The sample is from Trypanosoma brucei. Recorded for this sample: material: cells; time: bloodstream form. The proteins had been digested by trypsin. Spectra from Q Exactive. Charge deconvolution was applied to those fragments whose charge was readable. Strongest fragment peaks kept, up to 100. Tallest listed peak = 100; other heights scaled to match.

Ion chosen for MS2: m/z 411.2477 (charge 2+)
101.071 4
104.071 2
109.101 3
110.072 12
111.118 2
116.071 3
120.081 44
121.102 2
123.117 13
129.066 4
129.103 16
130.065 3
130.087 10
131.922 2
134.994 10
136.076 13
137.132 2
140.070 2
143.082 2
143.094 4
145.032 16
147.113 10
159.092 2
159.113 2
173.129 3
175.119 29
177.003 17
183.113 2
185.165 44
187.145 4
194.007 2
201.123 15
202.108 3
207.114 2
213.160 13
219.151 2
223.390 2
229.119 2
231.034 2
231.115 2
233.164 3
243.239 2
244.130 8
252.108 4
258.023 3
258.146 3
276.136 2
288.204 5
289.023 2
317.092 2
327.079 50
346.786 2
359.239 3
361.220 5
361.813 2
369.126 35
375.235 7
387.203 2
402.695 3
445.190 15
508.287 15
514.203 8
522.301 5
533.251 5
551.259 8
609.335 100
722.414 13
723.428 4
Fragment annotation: y1 = 175.12; y2 = 288.20; y3 = 375.24; y4 = 522.30; y5 = 609.34; y6 = 722.41; b2 = 213.16; a2 = 185.17; internal-LS-CO = 173.13; internal-LS-H2O = 183.11; internal-LS = 201.12; F immonium = 120.08
ID: VLSFSLR 99%
Modified residues: none; Monoisotopic mass: 820.4807 Da; Share of listed intensity explained: 44%; Cleavages seen: 6 of 6; Protein: Ribosome production factor 2 homolog (Tb07.8P12.350, Q57U27); Protein positions: 188-194; Observed mass: 820.481 Da